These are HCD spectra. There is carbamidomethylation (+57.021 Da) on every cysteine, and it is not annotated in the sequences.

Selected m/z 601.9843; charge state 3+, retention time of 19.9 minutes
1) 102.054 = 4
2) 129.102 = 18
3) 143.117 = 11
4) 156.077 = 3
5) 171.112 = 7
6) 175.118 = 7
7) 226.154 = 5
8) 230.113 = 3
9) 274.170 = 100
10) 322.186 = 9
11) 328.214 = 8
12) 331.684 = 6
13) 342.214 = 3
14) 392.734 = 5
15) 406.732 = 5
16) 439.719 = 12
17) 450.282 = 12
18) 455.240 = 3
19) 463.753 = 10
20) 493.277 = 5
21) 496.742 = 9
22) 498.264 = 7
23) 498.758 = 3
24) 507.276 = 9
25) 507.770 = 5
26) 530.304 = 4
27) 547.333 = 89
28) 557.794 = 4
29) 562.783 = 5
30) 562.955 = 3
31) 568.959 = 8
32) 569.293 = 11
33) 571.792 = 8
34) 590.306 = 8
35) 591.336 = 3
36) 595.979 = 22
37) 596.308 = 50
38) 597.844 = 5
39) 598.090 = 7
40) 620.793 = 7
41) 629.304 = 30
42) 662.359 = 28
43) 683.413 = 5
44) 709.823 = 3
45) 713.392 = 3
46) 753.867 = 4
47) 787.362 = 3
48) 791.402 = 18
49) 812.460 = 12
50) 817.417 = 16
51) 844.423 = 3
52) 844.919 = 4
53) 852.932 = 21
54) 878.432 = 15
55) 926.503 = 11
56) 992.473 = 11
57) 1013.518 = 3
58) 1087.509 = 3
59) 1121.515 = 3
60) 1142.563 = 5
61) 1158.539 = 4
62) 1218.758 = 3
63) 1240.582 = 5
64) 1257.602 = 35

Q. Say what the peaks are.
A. 175.118 (y1 +R), 322.186 (y2 +F), 450.282 (y3 +K), 547.333 (y4 +P), 274.170 (y4++), 662.359 (y5 +D), 331.684 (y5++), 791.402 (y6 +E), 878.432 (y7 +S), 439.719 (y7++), 992.473 (y8 +N), 496.742 (y8++), 1121.515 (y9 +E), 817.417 (y13++), 852.932 (y14++ +A), 568.959 (y14+++), 171.112 (b2 +VA), 683.413 (b6), 342.214 (b6++), 812.460 (b7 +E), 406.732 (b7++), 926.503 (b8 +N), 463.753 (b8++), 507.276 (b9++ +S), 571.792 (b10++ +E), 1257.602 (b11 +D), 629.304 (b11++), 530.304 (y4-NH3), 844.423 (y14-NH3++), 455.240 (b8-NH3++), 498.264 (b9-H2O++), 498.758 (b9-NH3++), 562.783 (b10-H2O++), 1240.582 (b11-NH3), 620.793 (b11-NH3++), 143.117 (a2), 595.979 (precursor-H2O+++), 596.308 (precursor-NH3+++), 226.154 (internal PK), 102.054 (immonium E), 569.293 (y14+++ 13C), 844.919 (y14-NH3++ 13C)

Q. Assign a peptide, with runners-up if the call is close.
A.
#1 VAKREVENSEDPKFR (0.99)